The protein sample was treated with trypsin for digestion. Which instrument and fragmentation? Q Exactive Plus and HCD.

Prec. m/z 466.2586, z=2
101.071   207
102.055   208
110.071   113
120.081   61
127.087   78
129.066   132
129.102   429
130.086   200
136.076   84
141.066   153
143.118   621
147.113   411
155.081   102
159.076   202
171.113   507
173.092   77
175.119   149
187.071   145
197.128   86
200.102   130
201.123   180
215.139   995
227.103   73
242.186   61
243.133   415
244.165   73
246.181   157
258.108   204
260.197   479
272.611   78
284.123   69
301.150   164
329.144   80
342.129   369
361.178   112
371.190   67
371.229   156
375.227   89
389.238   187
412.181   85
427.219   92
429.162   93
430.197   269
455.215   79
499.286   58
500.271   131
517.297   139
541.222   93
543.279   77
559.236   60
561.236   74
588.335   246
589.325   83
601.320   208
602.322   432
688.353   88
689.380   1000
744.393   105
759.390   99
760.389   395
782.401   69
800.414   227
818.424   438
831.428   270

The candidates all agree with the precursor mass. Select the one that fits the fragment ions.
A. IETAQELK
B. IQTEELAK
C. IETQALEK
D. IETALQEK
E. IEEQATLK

IETAQELK, option A. For the b and y ions, the match counts are 9 for A, 3 for B, 7 for C, 6 for D and 5 for E.

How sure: 0.99
Ion assignments: 101.071 imm. Q, 102.055 imm. E, 129.102 y1-H2O, 130.086 y1-NH3, 147.113 y1, 215.139 a2, 242.186 y2-H2O, 243.133 b2, 260.197 y2, 301.150 TAQ internal, 329.144 AQE internal, 371.190 QEL internal, 371.229 y3-H2O, 389.238 y3, 499.286 y4-H2O, 500.271 y4-NH3, 517.297 y4, 543.279 b5, 588.335 y5, 689.380 y6, 800.414 y7-H2O, 818.424 y7